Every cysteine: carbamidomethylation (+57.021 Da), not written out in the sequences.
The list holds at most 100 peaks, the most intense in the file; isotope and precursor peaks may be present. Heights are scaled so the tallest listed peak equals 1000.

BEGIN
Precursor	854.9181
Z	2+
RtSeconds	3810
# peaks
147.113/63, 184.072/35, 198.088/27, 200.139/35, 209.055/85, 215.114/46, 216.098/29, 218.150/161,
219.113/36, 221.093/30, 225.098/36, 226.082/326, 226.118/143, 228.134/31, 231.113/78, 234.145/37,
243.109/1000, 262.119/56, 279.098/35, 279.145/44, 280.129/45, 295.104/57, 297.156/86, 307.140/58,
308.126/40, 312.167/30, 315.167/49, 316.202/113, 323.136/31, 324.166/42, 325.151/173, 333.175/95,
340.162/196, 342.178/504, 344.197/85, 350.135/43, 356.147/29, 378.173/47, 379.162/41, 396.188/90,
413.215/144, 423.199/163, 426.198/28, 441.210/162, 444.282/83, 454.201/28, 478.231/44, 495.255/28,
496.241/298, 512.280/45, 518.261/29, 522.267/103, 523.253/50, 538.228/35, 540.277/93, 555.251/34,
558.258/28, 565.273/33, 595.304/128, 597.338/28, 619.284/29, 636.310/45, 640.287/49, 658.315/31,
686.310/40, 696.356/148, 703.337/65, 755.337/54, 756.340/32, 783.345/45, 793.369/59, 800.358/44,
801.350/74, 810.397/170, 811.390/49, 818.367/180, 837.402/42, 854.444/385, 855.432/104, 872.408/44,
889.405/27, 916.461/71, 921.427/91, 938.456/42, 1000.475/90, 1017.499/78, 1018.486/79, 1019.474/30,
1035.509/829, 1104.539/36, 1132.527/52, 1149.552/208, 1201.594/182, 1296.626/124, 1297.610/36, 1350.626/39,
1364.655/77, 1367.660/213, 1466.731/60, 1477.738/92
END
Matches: {"NQVAFNPQNTVYDAK": "99%"}
Modifications: none
Calculated monoisotopic mass: 1707.8216 Da
Error: -0.0 ppm
Share of listed intensity explained: 65%
Cleavages seen: 13 of 14
Ions assigned: 147.113 is y1, 198.088 is NT-H2O internal, 200.139 is y2-H2O, 215.114 is a2, 216.098 is NT internal, 218.150 is y2, 219.113 is AF internal, 225.098 is b2-H2O, 226.082 is b2-NH3, 226.118 is PQ internal, 228.134 is QV internal, 243.109 is b2, 262.119 is FN internal, 279.098 is YD internal, 315.167 is y3-H2O, 324.166 is b3-H2O, 325.151 is b3-NH3, 333.175 is y3, 340.162 is NPQ internal, 342.178 is b3, 350.135 is YDA internal, 396.188 is b4-NH3, 413.215 is b4, 441.210 is PQNT internal, 454.201 is NPQN internal, 478.231 is y4-H2O, 496.241 is y4, 518.261 is y9²⁺, 540.277 is PQNTV internal, 595.304 is y5, 696.356 is y6, 703.337 is PQNTVY internal, 793.369 is y7-NH3, 810.397 is y7, 921.427 is y8-NH3, 938.456 is y8, 1017.499 is y9-H2O, 1018.486 is y9-NH3, 1035.509 is y9, 1132.527 is y10-NH3, 1149.552 is y10, 1296.626 is y11, 1350.626 is y12-NH3, 1367.660 is y12, 1466.731 is y13

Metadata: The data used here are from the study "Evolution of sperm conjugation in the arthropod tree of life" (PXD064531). The protease here was trypsin. The instrument used was Orbitrap Fusion Lumos.